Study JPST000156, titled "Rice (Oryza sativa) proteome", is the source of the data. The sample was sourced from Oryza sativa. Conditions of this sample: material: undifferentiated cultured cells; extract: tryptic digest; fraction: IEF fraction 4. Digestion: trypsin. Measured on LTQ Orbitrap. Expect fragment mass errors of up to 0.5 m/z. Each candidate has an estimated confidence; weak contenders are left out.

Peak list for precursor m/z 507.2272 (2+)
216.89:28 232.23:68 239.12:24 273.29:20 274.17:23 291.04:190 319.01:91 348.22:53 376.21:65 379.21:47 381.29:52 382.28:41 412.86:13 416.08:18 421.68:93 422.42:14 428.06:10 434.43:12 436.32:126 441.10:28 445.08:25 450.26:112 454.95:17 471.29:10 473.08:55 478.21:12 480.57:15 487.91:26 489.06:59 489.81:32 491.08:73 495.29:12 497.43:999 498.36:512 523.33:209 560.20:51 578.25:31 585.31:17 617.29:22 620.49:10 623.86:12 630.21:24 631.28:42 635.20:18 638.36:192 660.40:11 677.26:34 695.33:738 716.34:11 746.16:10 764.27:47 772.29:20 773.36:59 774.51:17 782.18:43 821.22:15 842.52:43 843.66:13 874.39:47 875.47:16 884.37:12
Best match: GGGFGDSGFGR
Match confidence: 0.99
Alternative assignments: none
Modified residues: none | Monoisotopic mass: 1012.4363 Da | Precursor mass error: +3.5 ppm | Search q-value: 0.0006 | Precursor neutral mass: 1012.440 Da | Order taken from the database: G10-R11
Annotation:
232.23  y_2
291.04  a_4
376.21  b_5
379.21  y_3
421.68  y_8++
436.32  y_4
450.26  y_9++
523.33  y_5
560.20  b_7-H2O
578.25  b_7
617.29  b_8-H2O
638.36  y_6
677.26  y_7-H2O
695.33  y_7
764.27  b_9-H2O
842.52  y_8
843.66  y_8 isotope